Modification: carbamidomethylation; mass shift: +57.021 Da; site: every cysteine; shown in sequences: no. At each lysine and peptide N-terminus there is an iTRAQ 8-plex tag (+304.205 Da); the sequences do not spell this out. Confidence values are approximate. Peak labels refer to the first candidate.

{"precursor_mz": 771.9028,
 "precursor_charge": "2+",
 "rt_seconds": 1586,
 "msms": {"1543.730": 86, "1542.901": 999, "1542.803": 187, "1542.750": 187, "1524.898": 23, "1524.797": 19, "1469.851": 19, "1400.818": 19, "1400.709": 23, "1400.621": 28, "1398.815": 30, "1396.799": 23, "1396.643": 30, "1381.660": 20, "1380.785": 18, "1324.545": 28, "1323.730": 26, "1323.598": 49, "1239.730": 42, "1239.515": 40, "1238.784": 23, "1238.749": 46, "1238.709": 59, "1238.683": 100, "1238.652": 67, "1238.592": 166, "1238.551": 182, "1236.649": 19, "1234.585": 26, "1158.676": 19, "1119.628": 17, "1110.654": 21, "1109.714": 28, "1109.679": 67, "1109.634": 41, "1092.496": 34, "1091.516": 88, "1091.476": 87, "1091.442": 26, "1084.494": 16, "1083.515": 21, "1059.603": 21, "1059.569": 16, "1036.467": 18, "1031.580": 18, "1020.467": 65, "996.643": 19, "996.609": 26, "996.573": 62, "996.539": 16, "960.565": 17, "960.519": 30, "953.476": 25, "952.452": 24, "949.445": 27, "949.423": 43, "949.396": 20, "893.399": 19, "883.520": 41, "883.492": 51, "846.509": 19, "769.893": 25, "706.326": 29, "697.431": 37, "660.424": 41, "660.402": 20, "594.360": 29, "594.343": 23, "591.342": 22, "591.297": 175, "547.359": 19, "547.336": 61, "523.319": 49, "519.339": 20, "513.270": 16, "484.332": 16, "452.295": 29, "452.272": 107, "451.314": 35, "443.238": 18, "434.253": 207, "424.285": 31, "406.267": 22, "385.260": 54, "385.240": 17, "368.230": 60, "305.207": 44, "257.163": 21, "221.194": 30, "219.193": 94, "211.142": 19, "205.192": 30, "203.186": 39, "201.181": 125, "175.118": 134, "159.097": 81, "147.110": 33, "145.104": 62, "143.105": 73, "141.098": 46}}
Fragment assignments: 175.118 y1, 591.297 y4, 706.326 y5, 949.423 y8, 1020.467 y9, 1091.476 y10, 523.319 b2, 594.360 b3, 952.452 b7, 1083.515 b8, 257.163 y2-NH3, 443.238 y3-NH3, 424.285 a1
Candidates:
#1 FAAGGEDMWVR, high, 90%
Calculated mass: 1541.7604 Da
Protein match: Serine-threonine kinase receptor-associated protein (Ahy_A01g000403, A0A444WXJ6)
Residues: 243-253
Measured neutral mass: 1541.791 Da
Order not fixed by the main ion series: G4-E6, W9-V10
Looks chimeric with: EILGENVVPLR, 2+, precursor 771.96. Ions: 547.336 b2, 660.424 b3, 697.431 y6, 883.492 y8, 1059.603 b7

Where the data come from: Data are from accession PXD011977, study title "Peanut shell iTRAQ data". Taxonomy: Arachis hypogaea. Recorded for this sample: run type: fraction series; material: shell; extract: high-pH reversed-phase peptide fraction; itraq channels: mixed treatment conditions. For digestion, trypsin was used. Instrument for these spectra: TripleTOF 5600.